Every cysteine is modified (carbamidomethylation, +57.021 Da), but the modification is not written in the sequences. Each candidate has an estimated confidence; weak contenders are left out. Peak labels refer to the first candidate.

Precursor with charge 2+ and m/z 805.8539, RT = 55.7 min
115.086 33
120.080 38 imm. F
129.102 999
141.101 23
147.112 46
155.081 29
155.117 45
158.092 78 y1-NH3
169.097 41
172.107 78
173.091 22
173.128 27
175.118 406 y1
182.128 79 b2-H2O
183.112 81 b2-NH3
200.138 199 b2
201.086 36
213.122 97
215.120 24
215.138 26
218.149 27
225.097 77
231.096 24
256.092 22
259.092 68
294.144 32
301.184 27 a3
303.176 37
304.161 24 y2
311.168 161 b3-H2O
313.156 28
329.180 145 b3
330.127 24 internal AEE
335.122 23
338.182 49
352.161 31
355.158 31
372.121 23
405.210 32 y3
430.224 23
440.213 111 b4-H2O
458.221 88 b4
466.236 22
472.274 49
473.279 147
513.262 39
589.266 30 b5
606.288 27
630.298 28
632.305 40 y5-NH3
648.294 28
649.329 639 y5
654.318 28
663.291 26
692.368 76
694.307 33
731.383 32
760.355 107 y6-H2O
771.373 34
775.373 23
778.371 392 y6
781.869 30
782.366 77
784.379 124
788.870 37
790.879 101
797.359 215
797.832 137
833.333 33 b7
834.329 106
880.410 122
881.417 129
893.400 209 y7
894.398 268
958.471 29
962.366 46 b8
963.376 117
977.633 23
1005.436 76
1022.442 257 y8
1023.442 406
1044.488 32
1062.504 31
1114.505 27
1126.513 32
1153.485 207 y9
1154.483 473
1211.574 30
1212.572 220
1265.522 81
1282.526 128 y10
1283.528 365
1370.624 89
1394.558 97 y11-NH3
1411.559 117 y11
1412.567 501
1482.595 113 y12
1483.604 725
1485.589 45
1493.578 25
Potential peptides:
1. KAEEMEDEPFTER [very high, 99%]
Modifications: none; Chemical formula: C67H103N17O27S; Theoretical neutral mass: 1609.6930 Da; Precursor error: +0.2 ppm; Share of listed intensity explained: 35%; Bonds covered: 11 of 12; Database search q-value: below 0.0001; From protein: Thyroid hormone receptor-associated protein 3 (Thrap3, Q569Z6); Residues: 481-493; Neutral mass: 1609.693 Da; Stretches of unproven order: P9-F10

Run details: Species: Mus musculus. Digested with trypsin. The instrument used was Q Exactive Plus.